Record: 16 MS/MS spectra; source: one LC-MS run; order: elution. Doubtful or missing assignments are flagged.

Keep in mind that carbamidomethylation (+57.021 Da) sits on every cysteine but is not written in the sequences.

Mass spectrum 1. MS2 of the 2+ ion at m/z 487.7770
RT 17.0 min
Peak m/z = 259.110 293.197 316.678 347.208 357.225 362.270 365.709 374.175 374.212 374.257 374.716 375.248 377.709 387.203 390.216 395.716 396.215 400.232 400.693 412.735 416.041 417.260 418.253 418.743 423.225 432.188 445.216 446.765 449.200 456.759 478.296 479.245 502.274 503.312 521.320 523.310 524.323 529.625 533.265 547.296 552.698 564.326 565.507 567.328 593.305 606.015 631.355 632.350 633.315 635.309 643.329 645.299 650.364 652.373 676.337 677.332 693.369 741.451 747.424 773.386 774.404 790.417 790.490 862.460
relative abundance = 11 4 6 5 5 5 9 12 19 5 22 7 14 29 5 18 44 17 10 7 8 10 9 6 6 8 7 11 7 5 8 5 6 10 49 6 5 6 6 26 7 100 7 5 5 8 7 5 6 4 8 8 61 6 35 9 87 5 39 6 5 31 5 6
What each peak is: 417.260: y3+ +AK[+43.0058]R | 564.326: y4+ +F | 693.369: y5+ +E | 790.417: y6+ +P | 395.716: y6++ | 400.232: y3-NH3+ | 547.296: y4-NH3+ | 676.337: y5-NH3+ | 773.386: y6-NH3+ | 387.203: y6-NH3++ | 390.216: int(FAK[+43.0058])
Top candidate: LAPEFAK[+43.0058]R, probability 0.75 or [+43.0058]-LAPEFAKR, probability 0.15
The doubt is over which residue is modified.

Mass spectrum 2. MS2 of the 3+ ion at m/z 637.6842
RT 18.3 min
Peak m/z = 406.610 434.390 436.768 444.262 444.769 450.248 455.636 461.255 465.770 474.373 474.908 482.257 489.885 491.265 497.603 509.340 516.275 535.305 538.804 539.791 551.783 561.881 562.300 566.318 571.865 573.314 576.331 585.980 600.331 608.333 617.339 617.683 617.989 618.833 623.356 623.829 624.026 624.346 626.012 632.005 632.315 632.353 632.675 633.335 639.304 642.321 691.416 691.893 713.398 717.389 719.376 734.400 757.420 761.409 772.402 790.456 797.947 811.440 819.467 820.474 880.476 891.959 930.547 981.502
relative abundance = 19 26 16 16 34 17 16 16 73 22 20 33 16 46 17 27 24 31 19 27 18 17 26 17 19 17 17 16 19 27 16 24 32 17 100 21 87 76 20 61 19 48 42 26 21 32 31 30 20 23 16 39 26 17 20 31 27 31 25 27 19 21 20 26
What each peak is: no ion series assigned
Top candidate: no reliable match

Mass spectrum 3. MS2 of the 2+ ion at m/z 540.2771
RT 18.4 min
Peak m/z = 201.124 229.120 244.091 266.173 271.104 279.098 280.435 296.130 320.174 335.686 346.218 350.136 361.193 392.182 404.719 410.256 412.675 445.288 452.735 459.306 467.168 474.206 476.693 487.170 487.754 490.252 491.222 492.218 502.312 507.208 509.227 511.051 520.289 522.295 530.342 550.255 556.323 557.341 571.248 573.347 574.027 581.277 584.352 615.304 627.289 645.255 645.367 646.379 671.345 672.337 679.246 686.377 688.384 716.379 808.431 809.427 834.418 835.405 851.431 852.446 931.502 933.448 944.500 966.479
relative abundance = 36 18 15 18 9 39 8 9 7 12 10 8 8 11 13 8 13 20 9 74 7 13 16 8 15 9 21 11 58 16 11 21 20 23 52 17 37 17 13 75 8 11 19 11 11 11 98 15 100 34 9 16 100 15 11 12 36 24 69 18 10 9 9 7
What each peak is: 346.218: y2+ +K[+43.0058]R | 445.288: y3+ +V | 502.312: y4+ +G | 573.347: y5+ +A | 688.384: y6+ +D | 851.431: y7+ +Y | 229.120: b2+ +DL | 392.182: b3+ +Y | 507.208: b4+ +D | 556.323: y5-NH3+ | 671.345: y6-NH3+ | 335.686: y6-H2O++ | 834.418: y7-NH3+ | 201.124: a2+ | 244.091: int(DAG) | 279.098: int(YD) | 350.136: int(YDA)
Top candidate: DLYDAGVK[+43.0058]R, probability 0.90

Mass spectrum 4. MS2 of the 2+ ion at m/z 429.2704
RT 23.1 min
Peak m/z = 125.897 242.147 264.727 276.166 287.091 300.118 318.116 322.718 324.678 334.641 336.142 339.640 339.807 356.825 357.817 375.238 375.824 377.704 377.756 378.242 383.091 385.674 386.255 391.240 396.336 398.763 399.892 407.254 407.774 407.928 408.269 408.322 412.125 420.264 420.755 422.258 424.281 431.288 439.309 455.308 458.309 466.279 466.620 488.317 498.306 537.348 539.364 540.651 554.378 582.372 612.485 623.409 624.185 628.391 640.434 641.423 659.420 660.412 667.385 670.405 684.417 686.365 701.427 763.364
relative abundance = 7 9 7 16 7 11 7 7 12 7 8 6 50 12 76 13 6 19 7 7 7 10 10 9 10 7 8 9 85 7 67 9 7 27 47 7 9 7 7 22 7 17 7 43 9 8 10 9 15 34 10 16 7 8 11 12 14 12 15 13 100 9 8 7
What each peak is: 276.166: y2+ +TR | 375.238: y3+ +V | 488.317: y4+ +L | 322.718: y5++ +R | 582.372: b5+ | 684.417: y6-NH3+ | 466.279: b4-NH3+ | 554.378: a5+ | 420.264: prec-H2O++ | 420.755: prec-NH3++
Top candidate: [+43.0058]-IGRLVTR, probability 0.85 or another sequence or form, probability 0.15

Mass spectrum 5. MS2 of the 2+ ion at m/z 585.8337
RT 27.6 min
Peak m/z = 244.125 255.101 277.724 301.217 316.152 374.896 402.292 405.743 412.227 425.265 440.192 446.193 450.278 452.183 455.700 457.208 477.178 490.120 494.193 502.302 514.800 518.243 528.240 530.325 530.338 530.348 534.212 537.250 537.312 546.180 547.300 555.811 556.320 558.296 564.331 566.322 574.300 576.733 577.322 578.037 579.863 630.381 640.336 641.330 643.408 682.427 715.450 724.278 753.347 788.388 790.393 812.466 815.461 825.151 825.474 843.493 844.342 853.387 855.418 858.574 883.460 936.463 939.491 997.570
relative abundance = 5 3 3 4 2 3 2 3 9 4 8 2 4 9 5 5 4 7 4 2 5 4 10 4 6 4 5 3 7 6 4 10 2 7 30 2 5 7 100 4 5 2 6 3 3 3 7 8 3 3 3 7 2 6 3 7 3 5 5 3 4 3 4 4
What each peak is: 530.325: y4+ | 643.408: y5+ +L | 843.493: y7+ +EA | 457.208: b3+ +[+43.0058]-RQE | 528.240: b4+ +A | 641.330: b5+ +L | 883.460: b7+ +EL | 825.474: y7-H2O+ | 440.192: b3-NH3+ | 753.347: b6-NH3+ | 577.322: prec-NH3++
Top candidate: [+43.0058]-RQEALELIR, probability 0.50 or another sequence or form, probability 0.50

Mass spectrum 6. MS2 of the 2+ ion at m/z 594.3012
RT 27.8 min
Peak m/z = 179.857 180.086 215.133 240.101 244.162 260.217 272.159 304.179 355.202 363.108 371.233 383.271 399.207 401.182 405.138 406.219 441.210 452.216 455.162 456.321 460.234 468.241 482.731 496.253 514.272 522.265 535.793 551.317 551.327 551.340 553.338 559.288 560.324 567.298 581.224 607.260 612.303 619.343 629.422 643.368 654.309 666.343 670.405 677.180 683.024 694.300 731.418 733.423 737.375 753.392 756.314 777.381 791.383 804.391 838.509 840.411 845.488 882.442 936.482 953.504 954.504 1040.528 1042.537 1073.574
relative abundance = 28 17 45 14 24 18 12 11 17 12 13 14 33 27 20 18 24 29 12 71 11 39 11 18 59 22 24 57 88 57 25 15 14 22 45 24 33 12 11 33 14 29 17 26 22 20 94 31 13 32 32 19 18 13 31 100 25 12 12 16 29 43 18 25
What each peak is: 551.317: y4+ | 666.343: y5+ +N[+0.9840] | 753.392: y6+ +S | 840.411: y7+ +S | 953.504: y8+ +I | 1040.528: y9+ +S | 522.265: b5+ | 371.233: y3-NH3+ | 936.482: y8-NH3+ | 468.241: y8-H2O++
Top candidate: FSISSN[+0.9840]YQLK, probability 0.98

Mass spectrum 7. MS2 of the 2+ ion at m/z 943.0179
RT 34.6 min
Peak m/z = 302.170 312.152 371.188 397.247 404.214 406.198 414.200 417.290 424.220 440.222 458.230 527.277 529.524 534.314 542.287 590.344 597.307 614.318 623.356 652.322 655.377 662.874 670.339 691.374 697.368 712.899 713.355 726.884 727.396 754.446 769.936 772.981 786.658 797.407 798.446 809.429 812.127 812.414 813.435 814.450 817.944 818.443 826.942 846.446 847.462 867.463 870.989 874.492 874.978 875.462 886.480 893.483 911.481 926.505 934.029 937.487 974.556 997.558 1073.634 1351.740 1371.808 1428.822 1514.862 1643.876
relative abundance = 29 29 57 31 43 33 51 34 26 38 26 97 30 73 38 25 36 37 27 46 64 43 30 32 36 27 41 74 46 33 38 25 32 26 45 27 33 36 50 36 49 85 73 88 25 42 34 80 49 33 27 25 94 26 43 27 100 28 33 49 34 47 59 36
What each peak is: 534.314: y5+ | 846.446: y8+ +PSQ | 974.556: y9+ +K | 1073.634: y10+ +V | 1514.862: y15+ | 1643.876: y16+ +E | 886.480: y17++ +Q | 371.188: b3+ +LQE | 458.230: b4+ +S | 812.414: b8+ | 911.481: b9+ +V | 1351.740: b13+ | 726.884: b14++ +T | 826.942: b16++ +LS | 302.170: y3-H2O+ | 813.435: y16-H2O++ | 440.222: b4-H2O+ | 893.483: b9-H2O+ | 817.944: b16-H2O++ | 818.443: b16-NH3++ | 874.492: b17-H2O++ | 874.978: b17-NH3++ | 934.029: prec-H2O++ | 397.247: int(PSLV) | 414.200: int(PSQT) | 614.318: int(PSQTLS)
Top candidate: LQESGPSLVKPSQTLSLT, probability 0.99

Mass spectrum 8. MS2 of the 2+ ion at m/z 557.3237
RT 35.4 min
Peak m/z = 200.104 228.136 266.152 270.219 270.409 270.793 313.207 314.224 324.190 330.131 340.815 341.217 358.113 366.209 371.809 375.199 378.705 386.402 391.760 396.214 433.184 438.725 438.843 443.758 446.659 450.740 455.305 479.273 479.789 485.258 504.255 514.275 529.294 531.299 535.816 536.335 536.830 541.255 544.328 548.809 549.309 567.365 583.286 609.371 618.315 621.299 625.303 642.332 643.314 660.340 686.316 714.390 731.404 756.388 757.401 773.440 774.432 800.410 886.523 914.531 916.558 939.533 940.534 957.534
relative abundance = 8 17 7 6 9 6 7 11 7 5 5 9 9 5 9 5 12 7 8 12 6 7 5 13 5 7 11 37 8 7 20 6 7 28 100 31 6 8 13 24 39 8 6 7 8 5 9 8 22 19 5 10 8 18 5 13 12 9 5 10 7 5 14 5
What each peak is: 531.299: y4+ | 266.152: y4++ | 660.340: y5+ +E | 773.440: y6+ +L | 886.523: y7+ +L | 443.758: y7++ | 957.534: y8+ +A | 479.273: y8++ | 228.136: b2+ +[+43.0058]-IA | 341.217: b3+ +L | 939.533: b8+ | 313.207: y2-H2O+ | 514.275: y4-NH3+ | 642.332: y5-H2O+ | 643.314: y5-NH3+ | 756.388: y6-NH3+ | 378.705: y6-NH3++ | 940.534: y8-NH3+ | 548.809: prec-NH3++ | 330.131: int(EEA) | 485.258: int(LLEE)
Top candidate: [+43.0058]-IALLEEARR, probability 0.85 or another sequence or form, probability 0.15

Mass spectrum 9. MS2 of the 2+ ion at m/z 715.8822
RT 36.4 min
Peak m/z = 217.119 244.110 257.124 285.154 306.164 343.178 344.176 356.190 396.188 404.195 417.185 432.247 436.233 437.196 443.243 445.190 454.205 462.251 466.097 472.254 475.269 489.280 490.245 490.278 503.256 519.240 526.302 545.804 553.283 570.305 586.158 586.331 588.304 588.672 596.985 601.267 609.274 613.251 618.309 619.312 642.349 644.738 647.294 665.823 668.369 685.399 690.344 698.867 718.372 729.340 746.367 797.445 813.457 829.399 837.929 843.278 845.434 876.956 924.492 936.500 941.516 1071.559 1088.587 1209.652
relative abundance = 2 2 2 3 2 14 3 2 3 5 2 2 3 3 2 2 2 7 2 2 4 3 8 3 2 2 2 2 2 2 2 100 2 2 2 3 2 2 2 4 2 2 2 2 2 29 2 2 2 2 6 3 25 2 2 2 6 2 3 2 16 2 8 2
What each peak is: 489.280: y5+ | 586.331: y6+ +P | 685.399: y7+ +V | 813.457: y8+ +Q | 941.516: y9+ +Q | 1088.587: y10+ +F | 343.178: b3+ +VGW | 490.245: b4+ +F | 618.309: b5+ +Q | 746.367: b6+ +Q | 845.434: b7+ +V | 472.254: y5-NH3+ | 285.154: y6-NH3++ | 668.369: y7-NH3+ | 924.492: y9-NH3+ | 462.251: y9-H2O++ | 1071.559: y10-NH3+ | 729.340: b6-NH3+ | 718.372: a6+ | 244.110: int(GW) | 257.124: int(QQ) | 404.195: int(FQQ) | 519.240: int(GWFQ)
Top candidate: VGWFQQVPGSGLR, probability 0.99

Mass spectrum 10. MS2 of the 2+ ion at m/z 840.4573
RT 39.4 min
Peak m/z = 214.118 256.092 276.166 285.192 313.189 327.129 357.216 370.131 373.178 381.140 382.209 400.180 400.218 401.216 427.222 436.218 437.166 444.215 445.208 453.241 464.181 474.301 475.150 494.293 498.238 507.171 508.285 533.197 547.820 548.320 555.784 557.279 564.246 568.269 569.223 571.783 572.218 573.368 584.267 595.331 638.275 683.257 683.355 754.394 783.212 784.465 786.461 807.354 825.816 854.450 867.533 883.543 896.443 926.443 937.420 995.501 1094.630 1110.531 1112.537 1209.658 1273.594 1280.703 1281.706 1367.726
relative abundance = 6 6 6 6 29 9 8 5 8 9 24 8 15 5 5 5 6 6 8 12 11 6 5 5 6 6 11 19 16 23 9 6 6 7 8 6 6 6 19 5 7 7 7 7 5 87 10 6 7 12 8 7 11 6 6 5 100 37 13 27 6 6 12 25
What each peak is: 276.166: y2+ +TR | 474.301: y4+ +VV | 573.368: y5+ +V | 784.465: y7+ +PN | 883.543: y8+ +V | 1094.630: y10+ +PN | 547.820: y10++ | 1209.658: y11+ +D | 1280.703: y12+ +A | 1367.726: y13+ +S | 214.118: b2+ +[+43.0058]-VA | 313.189: b3+ +V | 400.218: b4+ +S | 896.443: b9+ | 382.209: b4-H2O+ | 453.241: b5-H2O+ | 568.269: b6-H2O+ | 285.192: a3+ | 327.129: int(DPN)
Top candidate: [+43.0058]-VAVSADPNVPNVVVTR, probability 0.85 or another sequence or form, probability 0.15

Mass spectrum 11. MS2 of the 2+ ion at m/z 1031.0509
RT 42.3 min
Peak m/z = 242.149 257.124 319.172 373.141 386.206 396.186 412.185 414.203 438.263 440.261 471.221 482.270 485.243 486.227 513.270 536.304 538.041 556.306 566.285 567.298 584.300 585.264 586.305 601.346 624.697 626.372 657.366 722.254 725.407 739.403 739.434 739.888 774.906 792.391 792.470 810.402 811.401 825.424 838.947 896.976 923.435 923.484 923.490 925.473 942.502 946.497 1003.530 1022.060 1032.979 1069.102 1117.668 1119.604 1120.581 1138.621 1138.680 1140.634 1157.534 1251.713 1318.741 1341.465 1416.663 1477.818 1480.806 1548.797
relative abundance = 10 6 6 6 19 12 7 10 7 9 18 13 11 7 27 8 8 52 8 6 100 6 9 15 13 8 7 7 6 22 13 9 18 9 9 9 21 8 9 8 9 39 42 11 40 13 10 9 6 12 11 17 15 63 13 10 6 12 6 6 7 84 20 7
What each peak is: 319.172: y3+ +GSR | 657.366: y7+ | 942.502: y10+ +PTS | 1138.621: y12+ +PV | 1251.713: y13+ +L | 1477.818: y15+ +PE | 739.403: y15++ | 838.947: y18++ +GAA | 513.270: b6+ | 584.300: b7+ +A | 810.402: b9+ +PE | 923.484: b10+ +L | 1119.604: b12+ +PV | 925.473: y10-NH3+ | 566.285: b7-H2O+ | 792.391: b9-H2O+ | 556.306: a7+ | 1022.060: prec-H2O++ | 242.149: int(LAG) | 536.304: int(PELPV)
Top candidate: GIVN[+0.9840]GAAPELPVPTSGPLAGSR, probability 0.85 or another sequence or form, probability 0.15

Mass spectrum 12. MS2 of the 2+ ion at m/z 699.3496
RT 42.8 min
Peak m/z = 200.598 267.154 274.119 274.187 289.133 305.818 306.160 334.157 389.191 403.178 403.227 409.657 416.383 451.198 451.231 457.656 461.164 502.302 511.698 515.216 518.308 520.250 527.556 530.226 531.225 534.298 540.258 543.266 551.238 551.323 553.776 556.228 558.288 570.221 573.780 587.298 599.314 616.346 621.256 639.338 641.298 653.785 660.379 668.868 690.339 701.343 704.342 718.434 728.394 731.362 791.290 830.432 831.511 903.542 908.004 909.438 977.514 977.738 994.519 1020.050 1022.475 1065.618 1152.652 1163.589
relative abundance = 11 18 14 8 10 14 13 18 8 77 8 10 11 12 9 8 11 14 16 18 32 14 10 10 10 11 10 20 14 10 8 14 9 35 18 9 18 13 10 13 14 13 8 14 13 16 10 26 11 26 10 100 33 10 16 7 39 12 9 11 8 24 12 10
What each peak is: 274.187: y2+ +VR | 403.227: y3+ +E | 502.302: y4+ +V | 616.346: y5+ +N | 731.362: y6+ +D | 830.432: y7+ +V | 977.514: y8+ +F | 1163.589: y9+ +W | 599.314: y5-NH3+ | 573.780: y9-NH3++ | 403.178: b3-H2O+ | 690.339: prec-H2O++
Top candidate: FSWFVDNVEVR, probability 0.99

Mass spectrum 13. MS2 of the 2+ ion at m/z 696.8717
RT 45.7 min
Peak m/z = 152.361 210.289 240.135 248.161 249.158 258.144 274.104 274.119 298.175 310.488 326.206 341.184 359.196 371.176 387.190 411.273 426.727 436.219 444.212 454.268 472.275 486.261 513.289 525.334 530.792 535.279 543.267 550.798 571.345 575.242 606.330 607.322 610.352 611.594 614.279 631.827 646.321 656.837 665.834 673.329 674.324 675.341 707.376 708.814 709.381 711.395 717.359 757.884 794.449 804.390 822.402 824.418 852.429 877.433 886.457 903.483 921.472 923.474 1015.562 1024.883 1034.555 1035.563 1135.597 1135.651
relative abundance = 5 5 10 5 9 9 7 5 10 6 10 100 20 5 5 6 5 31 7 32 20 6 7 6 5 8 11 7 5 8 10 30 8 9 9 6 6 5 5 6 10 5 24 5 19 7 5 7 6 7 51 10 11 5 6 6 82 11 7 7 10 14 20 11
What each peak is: 248.161: y2+ +TK | 436.219: y4+ +GM | 606.330: y6+ +GI | 707.376: y7+ +T | 822.402: y8+ +D | 921.472: y9+ +V | 1034.555: y10+ +I | 1135.597: y11+ +T | 258.144: b2+ +[+43.0058]-TL | 359.196: b3+ +T | 472.275: b4+ +I | 571.345: b5+ +V | 804.390: y8-H2O+ | 240.135: b2-H2O+ | 341.184: b3-H2O+ | 454.268: b4-H2O+ | 274.104: int(DTG) | 387.190: int(DTGI)
Top candidate: [+43.0058]-TLTIVDTGIGMTK, probability 0.70 or [+43.0058]-TLTLVDTGIGMTK, probability 0.20
Leucine and isoleucine cannot be told apart here.

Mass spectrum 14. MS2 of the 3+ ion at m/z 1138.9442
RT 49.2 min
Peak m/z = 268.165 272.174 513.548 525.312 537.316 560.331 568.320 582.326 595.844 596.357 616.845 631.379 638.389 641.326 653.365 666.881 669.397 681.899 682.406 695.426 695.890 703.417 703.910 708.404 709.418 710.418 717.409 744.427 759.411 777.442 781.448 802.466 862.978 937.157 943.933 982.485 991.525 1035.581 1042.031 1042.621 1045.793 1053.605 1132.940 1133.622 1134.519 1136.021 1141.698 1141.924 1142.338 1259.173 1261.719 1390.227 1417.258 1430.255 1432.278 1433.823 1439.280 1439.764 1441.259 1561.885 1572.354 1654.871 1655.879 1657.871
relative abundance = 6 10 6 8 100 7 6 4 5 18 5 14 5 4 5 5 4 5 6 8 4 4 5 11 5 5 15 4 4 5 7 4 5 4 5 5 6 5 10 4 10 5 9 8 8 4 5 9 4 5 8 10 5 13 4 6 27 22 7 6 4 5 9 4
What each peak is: 272.174: y2+ +PR | 537.316: y5+ +PPA | 1654.871: y15+ | 710.418: b8+ | 781.448: b9+ +A | 560.331: b13++ | 595.844: b14++ +A | 1261.719: b15+ +A | 631.379: b15++ | 666.881: b16++ +A | 1433.823: b17+ +T | 717.409: b17++ | 1439.280: b31++ | 982.485: y19-NH3++ | 268.165: b6-NH3++ | 708.404: b17-H2O++ | 1430.255: b31-H2O++ | 1132.940: prec-NH3+++ | 1655.879: y15+ isotope
Top candidate: KPAAALSAAPVAAAAATPASAPLLDFGNDFVPPAPR with an M+1 precursor, probability 0.45 or KPAAALSAAPVAAAAATPASAPLLDFGN[+0.9840]DFVPPAPR, probability 0.30 or another sequence or form, probability 0.25
A deamidated peptide is hard to tell from a heavier isotope of the unmodified one.

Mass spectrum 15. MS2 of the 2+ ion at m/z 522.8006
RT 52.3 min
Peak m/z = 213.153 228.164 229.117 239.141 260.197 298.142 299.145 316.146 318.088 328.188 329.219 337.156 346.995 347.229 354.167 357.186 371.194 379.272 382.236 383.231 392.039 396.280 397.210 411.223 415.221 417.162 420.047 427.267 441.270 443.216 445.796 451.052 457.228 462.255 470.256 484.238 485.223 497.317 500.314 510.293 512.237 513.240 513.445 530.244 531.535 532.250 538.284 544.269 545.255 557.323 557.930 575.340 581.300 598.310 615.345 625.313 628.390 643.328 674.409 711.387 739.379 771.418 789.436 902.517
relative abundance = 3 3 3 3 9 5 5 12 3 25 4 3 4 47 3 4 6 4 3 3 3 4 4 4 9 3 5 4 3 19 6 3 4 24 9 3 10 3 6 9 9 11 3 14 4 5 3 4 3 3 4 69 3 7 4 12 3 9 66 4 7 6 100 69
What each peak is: 260.197: y2+ +IK | 347.229: y3+ +S | 462.255: y4+ +D | 575.340: y5+ +L | 674.409: y6+ +V | 789.436: y7+ +D | 902.517: y8+ +L | 371.194: b3+ +[+43.0058]-VLD | 329.219: y3-H2O+ | 771.418: y7-H2O+ | 229.117: int(LD) | 328.188: int(LDV) | 415.221: int(VLDS) | 441.270: int(LDVL) | 443.216: int(DVLD)
Top candidate: [+43.0058]-VLDVLDSIK, probability 0.85 or another sequence or form, probability 0.15

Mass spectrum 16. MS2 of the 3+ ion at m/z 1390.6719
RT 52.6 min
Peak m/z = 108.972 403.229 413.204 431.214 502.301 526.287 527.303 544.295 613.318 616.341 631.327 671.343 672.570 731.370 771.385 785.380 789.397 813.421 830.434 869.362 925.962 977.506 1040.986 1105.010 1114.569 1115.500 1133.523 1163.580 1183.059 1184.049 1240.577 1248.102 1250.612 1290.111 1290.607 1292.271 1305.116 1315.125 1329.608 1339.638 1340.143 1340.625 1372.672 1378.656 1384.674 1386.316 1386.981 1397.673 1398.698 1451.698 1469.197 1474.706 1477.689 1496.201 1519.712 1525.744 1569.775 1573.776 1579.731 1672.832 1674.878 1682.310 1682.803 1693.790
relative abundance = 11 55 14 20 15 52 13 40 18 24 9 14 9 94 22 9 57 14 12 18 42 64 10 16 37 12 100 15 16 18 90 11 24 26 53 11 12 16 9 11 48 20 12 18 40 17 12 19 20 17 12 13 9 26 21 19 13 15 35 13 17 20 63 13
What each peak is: 403.229: y4+ | 544.295: b5+ | 813.421: b8+ +TAP | 671.343: b13++ | 1240.577: b22++ | 1672.832: y15-NH3+ | 526.287: b5-H2O+ | 1183.059: b21-H2O++ | 1384.674: prec-NH3+++
Top candidate: GAKWTTAPKPTMADELYDQDYPIHSVEDRHELAAQGK with an M+1 precursor, probability 0.45 or LPGFAFNNQFIQISTRLPSEYVYGFGEM[+15.9949]EHTTFRR with an M+1 precursor, probability 0.05 or another sequence or form, probability 0.50
More than one peptide fits the precursor and some of the fragments.

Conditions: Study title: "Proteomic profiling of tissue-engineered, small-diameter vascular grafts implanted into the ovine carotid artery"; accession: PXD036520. Taxonomy: Ovis aries. Proteins were cut into peptides with trypsin. MS instrument: timsTOF Pro.